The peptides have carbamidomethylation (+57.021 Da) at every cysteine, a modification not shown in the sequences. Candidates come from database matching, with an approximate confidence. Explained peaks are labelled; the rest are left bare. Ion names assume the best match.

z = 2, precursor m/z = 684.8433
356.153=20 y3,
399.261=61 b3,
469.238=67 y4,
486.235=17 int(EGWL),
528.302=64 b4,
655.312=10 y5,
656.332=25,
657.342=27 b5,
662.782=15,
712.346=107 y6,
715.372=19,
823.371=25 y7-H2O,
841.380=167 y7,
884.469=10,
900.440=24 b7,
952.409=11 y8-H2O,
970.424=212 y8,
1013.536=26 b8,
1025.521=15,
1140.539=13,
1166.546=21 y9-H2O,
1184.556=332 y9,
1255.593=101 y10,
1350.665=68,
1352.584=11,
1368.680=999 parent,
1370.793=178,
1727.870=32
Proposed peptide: LAK(hib)EEGWLAEH
Certainty: very likely
Mods: hydroxyisobutyrylation on K3; Molecular formula: C62H93N15O20; Precursor error: -0.1 ppm; Intensity explained: 86%; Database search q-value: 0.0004; Protein: Phosphoenolpyruvate carboxykinase, cytosolic [GTP] (Pck1, Q9Z2V4); Peptide ends: one end was not made by the enzyme; Residues whose order the peaks leave open: A9-H11

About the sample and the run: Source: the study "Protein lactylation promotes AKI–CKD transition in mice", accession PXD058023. Sampled organism(s): Mus musculus. Experimental condition: material: kidney. The peptides come from proteins digested with trypsin. Run on timsTOF Pro. Note that fragments of known charge are reported as if singly charged.